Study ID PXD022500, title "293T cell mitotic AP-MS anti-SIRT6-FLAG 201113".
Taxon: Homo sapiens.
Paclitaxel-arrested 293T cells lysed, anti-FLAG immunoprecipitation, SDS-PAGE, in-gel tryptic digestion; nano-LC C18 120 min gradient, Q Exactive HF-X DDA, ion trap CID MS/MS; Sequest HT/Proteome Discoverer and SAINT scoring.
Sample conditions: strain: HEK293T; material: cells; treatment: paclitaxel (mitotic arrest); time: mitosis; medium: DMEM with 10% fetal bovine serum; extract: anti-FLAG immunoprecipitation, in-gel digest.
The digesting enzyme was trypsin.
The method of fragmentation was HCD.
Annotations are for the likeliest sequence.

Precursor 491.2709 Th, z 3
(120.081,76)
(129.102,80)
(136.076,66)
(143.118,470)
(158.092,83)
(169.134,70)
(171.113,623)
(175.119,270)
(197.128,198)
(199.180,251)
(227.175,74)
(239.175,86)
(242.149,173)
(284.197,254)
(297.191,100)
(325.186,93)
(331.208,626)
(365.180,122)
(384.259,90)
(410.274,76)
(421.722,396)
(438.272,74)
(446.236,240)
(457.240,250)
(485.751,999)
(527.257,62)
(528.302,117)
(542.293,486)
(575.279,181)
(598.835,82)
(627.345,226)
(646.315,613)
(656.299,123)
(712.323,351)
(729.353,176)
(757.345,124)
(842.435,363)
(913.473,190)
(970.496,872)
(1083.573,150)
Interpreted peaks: y1 (175.12); y3 (331.21); y4 (446.24); y5 (575.28); y6 (646.32); b2 (171.11); b3 (284.20); y1-NH3 (158.09); a2 (143.12); internal-LGA (242.15)
Best match: LGLLGALM[Carbamidomethyl]AEDGVR
How sure: 35%
Neutral mass: 1470.791 Da